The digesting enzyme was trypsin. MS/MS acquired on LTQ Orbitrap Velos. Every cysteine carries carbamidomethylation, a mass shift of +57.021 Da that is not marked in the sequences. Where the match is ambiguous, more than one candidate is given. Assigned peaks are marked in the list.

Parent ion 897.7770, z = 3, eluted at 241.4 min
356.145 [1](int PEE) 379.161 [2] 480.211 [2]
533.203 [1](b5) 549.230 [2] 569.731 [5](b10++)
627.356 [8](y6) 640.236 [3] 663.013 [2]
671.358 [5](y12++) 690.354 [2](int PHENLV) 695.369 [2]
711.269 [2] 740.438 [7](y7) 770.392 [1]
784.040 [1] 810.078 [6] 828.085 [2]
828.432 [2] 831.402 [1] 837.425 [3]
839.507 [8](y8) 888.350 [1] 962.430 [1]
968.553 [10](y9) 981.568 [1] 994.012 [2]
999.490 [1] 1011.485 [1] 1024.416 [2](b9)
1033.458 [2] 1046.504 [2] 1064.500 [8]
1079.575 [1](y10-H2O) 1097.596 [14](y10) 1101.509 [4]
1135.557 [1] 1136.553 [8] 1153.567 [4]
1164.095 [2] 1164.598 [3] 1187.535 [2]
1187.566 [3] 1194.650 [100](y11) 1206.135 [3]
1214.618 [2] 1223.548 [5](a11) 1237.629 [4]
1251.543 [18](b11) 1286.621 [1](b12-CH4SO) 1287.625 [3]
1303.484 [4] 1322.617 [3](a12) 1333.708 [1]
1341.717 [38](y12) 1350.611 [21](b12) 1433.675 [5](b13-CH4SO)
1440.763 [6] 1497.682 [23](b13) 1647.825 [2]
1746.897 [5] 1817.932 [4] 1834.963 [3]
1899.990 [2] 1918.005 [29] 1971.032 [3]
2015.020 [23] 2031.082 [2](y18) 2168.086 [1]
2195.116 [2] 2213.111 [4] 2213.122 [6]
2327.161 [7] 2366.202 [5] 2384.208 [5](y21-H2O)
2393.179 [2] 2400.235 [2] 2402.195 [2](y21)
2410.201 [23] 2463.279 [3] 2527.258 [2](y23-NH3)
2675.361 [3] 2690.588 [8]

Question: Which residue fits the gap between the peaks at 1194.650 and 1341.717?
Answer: Measured gap 147.067 versus residue mass 147.068: a match to phenylalanine (F).

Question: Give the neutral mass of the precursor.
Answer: 2690.309 Da, found by subtracting 1.00728 from the m/z and multiplying the difference by 3.

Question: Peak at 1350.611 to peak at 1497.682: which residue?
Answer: Gap of 147.071 observed, consistent with residue mass 147.068 for phenylalanine (F).

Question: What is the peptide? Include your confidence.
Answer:
1. M(ox)AAQDQPHENLVFPEEVLPRGNAL (confidence 0.99)